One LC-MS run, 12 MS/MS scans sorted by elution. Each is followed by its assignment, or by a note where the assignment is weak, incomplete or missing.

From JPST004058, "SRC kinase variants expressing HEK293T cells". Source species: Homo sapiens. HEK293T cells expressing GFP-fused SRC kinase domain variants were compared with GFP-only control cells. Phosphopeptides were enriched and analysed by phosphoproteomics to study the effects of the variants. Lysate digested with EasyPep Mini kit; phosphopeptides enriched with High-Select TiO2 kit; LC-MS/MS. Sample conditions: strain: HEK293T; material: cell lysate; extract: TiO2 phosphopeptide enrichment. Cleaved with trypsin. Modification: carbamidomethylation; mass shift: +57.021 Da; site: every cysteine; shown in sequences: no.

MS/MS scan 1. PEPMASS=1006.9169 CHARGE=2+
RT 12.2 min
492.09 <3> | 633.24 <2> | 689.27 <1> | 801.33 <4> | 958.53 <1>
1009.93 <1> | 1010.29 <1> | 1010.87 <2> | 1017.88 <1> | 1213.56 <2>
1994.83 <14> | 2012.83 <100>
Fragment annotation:
m/z 633.24: y4+
m/z 801.33: y6+ +PA
m/z 689.27: b5+
m/z 2012.83: precursor+
Best candidate: ERECNPPNSQPASY[Phospho]QR (0.45) or ERECNPPNSQPAS[Phospho]YQR (0.15)
The fragments leave the site open.

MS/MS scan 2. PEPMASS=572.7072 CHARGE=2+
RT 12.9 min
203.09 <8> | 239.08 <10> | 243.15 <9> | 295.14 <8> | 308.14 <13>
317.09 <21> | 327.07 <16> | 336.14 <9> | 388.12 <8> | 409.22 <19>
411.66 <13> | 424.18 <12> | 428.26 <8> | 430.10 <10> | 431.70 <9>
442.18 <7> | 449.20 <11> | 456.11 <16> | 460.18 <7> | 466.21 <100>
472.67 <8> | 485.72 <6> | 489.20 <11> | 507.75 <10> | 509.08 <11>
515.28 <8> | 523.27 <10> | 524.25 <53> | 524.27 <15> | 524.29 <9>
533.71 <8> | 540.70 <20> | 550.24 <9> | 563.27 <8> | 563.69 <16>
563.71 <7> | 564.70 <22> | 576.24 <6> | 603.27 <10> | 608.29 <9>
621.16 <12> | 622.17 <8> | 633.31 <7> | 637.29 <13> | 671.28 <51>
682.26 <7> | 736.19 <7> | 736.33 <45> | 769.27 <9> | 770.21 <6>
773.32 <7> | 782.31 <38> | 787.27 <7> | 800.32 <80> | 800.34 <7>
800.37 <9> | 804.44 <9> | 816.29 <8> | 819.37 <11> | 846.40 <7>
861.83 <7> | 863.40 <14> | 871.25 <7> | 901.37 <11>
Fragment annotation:
m/z 409.22: y3+ +YAR
m/z 524.25: y4+ +D
m/z 671.28: y5+ +M[Oxidation]
m/z 336.14: y5++
m/z 800.32: y6+ +E
m/z 901.37: y7+ +T
m/z 621.16: b4+
m/z 736.19: b5+ +D
m/z 736.33: y6-CH4SO+
m/z 782.31: y6-H2O+
m/z 442.18: y7-H2O++
m/z 327.07: b2-H2O+
m/z 456.11: b3-H2O+
m/z 317.09: a2+
m/z 540.70: precursor-CH4SO++
m/z 563.69: precursor-H2O++
Best candidate: Y[Phospho]TEM[Oxidation]DYAR (0.99)
Taxon: Homo sapiens

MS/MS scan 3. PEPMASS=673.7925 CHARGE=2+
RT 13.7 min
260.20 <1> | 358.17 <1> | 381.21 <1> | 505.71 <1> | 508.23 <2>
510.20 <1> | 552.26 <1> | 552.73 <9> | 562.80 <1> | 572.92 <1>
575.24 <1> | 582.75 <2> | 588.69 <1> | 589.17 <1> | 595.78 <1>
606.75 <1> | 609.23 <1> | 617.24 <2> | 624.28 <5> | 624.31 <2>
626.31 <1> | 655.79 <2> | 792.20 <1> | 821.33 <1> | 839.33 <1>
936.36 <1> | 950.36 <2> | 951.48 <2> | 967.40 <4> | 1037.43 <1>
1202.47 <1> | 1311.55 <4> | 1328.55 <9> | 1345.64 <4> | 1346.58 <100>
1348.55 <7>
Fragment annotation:
m/z 839.33: y6+
m/z 967.40: y7+ +Q
m/z 552.73: y8++ +H
m/z 617.24: y9++ +E
m/z 950.36: b7+
m/z 508.23: y4-NH3+
m/z 821.33: y6-H2O+
m/z 510.20: b8-H2O++
m/z 1346.58: precursor+
Best candidate: LEHQY[Phospho]AQSYK (0.70) or LEHQYAQSY[Phospho]K (0.20)
The fragments leave the site open.
Taxon: Homo sapiens

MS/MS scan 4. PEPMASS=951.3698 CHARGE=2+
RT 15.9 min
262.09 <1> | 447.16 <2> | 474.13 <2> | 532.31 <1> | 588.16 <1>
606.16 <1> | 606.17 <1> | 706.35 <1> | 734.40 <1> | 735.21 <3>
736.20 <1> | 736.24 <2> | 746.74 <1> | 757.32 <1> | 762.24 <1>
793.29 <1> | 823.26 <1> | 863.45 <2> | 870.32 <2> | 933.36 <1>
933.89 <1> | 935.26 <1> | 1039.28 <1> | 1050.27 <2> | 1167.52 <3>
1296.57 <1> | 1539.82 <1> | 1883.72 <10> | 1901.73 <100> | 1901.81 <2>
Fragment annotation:
m/z 532.31: y5+
m/z 734.40: y7+ +TT
m/z 863.45: y8+ +E
m/z 1167.52: y11+ +GCS
m/z 1296.57: y12+ +E
m/z 262.09: b2+ +TC
m/z 606.16: b4+ +TY[Phospho]
m/z 735.21: b5+ +E
m/z 1039.28: b8+ +GCS
m/z 588.16: b4-H2O+
m/z 1901.73: precursor+
Best candidate: TCTY[Phospho]EGCSETTSQVAK (0.85)
Taxon: Homo sapiens

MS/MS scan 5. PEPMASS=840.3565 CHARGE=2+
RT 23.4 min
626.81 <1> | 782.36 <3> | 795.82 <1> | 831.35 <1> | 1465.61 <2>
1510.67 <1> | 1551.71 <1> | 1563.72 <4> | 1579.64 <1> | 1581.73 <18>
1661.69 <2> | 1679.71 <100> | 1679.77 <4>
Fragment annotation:
m/z 1465.61: y12+
m/z 626.81: y11-H3PO4++
m/z 831.35: precursor-H2O++
m/z 1679.71: precursor+
Best candidate: VDDSS[Phospho]EDKTEFTVK (0.20) or VDDS[Phospho]SEDKTEFTVK (0.20) or VDDSSEDKT[Phospho]EFTVK (0.10) or VDDSSEDKTEFT[Phospho]VK (0.10)
The fragments leave the site open.

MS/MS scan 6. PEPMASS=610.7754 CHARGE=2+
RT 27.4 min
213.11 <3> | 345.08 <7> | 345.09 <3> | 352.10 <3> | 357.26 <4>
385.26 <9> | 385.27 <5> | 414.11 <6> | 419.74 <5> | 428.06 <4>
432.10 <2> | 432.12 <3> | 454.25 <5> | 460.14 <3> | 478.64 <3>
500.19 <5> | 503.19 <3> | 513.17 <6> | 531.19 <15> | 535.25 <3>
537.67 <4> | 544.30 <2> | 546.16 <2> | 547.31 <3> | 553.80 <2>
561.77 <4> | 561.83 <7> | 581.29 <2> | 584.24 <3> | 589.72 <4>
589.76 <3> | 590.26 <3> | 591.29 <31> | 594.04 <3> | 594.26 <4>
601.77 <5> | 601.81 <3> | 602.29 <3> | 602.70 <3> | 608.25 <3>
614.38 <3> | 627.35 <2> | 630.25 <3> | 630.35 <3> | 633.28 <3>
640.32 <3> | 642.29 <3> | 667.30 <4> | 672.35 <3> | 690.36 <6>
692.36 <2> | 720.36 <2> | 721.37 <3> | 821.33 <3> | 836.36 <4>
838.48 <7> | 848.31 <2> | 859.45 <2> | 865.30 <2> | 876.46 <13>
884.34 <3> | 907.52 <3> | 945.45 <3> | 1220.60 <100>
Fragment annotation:
m/z 591.29: y5+
m/z 690.36: y6+ +V
m/z 876.46: y8+ +SV
m/z 345.08: b2+ +TY[Phospho]
m/z 531.19: b4+ +SV
m/z 630.25: b5+ +V
m/z 672.35: y6-H2O+
m/z 414.11: b3-H2O+
m/z 513.17: b4-H2O+
m/z 503.19: a4+
m/z 601.77: precursor-H2O++
Best candidate: TY[Phospho]SVVPMTSR (0.90)
Taxon: Homo sapiens

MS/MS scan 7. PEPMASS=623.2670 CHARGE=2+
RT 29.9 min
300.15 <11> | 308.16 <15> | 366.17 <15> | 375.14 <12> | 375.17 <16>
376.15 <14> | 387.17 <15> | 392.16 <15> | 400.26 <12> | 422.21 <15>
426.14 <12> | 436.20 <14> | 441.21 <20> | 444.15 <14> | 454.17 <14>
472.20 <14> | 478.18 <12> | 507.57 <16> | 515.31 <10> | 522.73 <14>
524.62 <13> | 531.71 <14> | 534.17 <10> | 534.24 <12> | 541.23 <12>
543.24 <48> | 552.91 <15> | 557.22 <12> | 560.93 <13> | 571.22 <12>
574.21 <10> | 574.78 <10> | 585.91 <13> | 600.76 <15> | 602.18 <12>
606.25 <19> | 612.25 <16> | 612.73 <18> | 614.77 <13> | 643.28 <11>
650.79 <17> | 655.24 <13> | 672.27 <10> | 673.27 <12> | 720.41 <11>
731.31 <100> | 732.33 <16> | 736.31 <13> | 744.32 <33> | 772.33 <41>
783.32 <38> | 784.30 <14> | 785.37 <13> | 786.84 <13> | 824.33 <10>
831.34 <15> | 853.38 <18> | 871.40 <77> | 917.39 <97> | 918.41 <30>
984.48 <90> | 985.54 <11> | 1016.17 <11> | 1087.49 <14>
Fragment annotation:
m/z 375.14: y2+ +IY[Phospho]
m/z 400.26: b4+
m/z 643.28: b5+ +Y[Phospho]
m/z 772.33: b6+ +E
m/z 871.40: b7+ +V
m/z 436.20: b7++
m/z 984.48: b8+ +I
m/z 853.38: b7-H2O+
m/z 571.22: int VY[Phospho]EV
Best candidate: KATVY[Phospho]EVIY[Phospho] (0.98)

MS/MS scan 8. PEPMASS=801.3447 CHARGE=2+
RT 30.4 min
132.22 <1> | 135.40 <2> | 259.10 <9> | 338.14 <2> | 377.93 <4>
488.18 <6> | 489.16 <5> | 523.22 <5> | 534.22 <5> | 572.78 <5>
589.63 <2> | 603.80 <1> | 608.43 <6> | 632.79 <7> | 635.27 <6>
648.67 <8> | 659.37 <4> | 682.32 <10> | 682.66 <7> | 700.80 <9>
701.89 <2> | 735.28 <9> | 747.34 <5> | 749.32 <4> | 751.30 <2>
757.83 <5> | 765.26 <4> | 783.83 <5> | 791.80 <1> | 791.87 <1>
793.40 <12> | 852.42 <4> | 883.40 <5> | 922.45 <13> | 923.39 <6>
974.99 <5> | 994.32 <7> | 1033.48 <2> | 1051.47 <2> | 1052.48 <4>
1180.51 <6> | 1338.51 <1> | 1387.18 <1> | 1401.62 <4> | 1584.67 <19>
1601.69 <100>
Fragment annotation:
m/z 922.45: y7+
m/z 1051.47: y8+ +E
m/z 1180.51: y9+ +E
m/z 700.80: y11++ +GY
m/z 757.83: y12++ +N
m/z 259.10: b3+ +SNG
m/z 751.30: b7+
m/z 994.32: b8+ +Y[Phospho]
m/z 1033.48: y8-H2O+
m/z 749.32: y12-NH3++
m/z 1601.69: precursor+
Best candidate: SNGYEEAY[Phospho]SVFKK (0.99)
Taxon: Homo sapiens

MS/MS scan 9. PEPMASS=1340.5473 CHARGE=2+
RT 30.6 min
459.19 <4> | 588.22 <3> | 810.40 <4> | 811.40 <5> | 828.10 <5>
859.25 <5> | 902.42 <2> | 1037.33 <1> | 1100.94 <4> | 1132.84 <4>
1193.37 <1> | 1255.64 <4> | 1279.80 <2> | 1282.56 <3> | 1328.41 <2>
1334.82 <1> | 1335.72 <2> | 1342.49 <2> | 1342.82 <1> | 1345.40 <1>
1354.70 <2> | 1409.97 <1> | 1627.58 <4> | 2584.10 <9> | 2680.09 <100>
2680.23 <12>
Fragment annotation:
m/z 810.40: y7+
m/z 459.19: b4+
m/z 588.22: b5+ +E
m/z 2680.09: precursor+
Best candidate: NQSEEQSEASS[Phospho]EQLDQFTQSAEK (0.20) or NQSEEQSEAS[Phospho]SEQLDQFTQSAEK (0.20) or NQSEEQS[Phospho]EASSEQLDQFTQSAEK (0.15)
The fragments leave the site open.

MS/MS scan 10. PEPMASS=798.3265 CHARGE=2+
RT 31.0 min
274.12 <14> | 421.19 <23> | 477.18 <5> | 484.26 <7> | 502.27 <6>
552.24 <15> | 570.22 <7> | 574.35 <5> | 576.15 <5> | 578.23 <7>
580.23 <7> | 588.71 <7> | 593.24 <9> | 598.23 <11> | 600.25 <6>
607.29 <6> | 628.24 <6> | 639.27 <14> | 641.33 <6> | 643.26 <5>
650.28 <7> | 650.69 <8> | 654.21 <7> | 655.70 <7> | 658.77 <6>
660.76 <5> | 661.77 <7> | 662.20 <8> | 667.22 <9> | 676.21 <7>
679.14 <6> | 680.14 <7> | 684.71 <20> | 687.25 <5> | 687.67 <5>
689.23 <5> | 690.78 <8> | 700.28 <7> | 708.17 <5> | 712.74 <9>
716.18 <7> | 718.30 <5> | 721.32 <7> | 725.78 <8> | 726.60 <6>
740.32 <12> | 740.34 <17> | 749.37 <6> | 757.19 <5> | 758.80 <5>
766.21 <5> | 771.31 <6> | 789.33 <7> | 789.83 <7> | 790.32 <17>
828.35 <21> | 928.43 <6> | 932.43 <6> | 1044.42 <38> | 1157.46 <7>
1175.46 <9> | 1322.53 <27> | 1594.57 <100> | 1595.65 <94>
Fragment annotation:
m/z 828.35: y7+
m/z 1044.42: y9+ +SE
m/z 1175.46: y10+ +M
m/z 1322.53: y11+ +F
m/z 661.77: y11++
m/z 718.30: y12++ +I
m/z 274.12: b2+ +CI
m/z 421.19: b3+ +F
m/z 552.24: b4+ +M
m/z 639.27: b5+ +S
m/z 1157.46: y10-H2O+
m/z 789.33: precursor-H2O++
m/z 1595.65: precursor+
m/z 789.83: precursor-H2O++ iso1
Best candidate: CIFMSETQSS[Phospho]PTK (0.65) or CIFMSETQS[Phospho]SPTK (0.15) or CIFMSETQSSPT[Phospho]K (0.10)
The fragments leave the site open.
Taxon: Homo sapiens

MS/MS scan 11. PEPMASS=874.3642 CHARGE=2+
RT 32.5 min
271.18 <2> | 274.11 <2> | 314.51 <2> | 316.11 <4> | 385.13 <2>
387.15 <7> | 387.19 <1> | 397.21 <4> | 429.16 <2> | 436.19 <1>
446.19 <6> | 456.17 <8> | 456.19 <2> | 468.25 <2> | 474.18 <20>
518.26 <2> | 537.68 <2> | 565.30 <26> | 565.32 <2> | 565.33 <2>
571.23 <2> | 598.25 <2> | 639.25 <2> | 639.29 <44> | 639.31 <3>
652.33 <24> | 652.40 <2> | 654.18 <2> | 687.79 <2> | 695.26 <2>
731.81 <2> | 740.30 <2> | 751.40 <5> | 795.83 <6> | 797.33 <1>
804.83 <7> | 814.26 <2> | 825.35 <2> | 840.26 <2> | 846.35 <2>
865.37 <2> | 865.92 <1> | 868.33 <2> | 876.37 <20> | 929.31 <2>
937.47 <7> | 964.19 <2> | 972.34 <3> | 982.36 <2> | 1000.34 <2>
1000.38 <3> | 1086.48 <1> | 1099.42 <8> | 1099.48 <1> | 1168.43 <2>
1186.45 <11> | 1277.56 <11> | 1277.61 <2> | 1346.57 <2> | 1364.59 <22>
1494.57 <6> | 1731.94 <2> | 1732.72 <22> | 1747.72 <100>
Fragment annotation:
m/z 1494.57: y11+
m/z 797.33: y12++ +V
m/z 271.18: y2-NH3+
m/z 865.37: precursor-H2O++
m/z 1747.72: precursor+
Best candidate: GPVEGY[Phospho]EENEEFLR (0.60)

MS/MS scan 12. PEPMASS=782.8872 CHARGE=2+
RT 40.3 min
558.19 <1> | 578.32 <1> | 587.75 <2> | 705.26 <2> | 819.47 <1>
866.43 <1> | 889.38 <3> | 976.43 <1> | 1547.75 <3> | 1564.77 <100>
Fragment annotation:
m/z 558.19: b4+
m/z 705.26: b5+ +F
m/z 889.38: b7+ +LA
m/z 976.43: b8+ +S
m/z 587.75: b10-H2O++
m/z 1564.77: precursor+
Best candidate: KY[Phospho]DAFLASESLIK (0.90)
Taxon: Homo sapiens